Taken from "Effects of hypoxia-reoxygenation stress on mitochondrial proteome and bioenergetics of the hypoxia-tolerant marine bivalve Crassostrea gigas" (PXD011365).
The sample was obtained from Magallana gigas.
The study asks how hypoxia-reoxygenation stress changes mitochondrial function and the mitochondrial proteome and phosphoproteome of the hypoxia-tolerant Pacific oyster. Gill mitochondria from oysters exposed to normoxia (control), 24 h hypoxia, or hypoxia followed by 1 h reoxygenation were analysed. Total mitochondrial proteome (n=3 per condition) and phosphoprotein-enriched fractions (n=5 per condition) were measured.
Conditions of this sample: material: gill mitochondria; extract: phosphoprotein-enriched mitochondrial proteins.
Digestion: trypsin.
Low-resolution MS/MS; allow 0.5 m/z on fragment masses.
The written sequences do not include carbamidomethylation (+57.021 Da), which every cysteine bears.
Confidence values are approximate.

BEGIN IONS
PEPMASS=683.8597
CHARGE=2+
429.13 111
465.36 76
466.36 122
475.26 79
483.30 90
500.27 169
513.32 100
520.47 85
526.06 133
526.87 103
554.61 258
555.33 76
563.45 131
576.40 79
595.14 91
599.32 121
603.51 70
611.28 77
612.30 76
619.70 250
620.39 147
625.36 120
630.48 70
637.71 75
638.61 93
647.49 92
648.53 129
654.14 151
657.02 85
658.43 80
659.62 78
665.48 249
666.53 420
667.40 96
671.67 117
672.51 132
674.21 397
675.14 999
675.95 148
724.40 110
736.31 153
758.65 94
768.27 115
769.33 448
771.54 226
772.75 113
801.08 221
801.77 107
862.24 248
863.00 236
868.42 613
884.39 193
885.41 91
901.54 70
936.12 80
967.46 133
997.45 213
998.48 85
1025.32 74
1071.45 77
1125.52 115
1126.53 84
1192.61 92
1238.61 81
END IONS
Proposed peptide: KLQLCEEYKR
Assignment confidence: almost certain
Modified residues: only the fixed ones | Chemical formula: C59H99N17O18S | Precursor error: -1.9 ppm | Matched intensity: 27% | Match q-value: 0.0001 | Precursor neutral mass: 1365.705 Da | Order taken from the database: Y8-K9
Interpreted peaks: 465.36 b4-H2O; 466.36 y3 or b4-NH3; 483.30 b4; 563.45 y8^2; 595.14 y4; 625.36 b5-H2O; 675.14 precursor-H2O^2; 724.40 y5; 884.39 y6; 885.41 y6 13C; 901.54 b7; 997.45 y7; 998.48 y7 13C; 1125.52 y8; 1126.53 y8 13C; 1192.61 b9; 1238.61 y9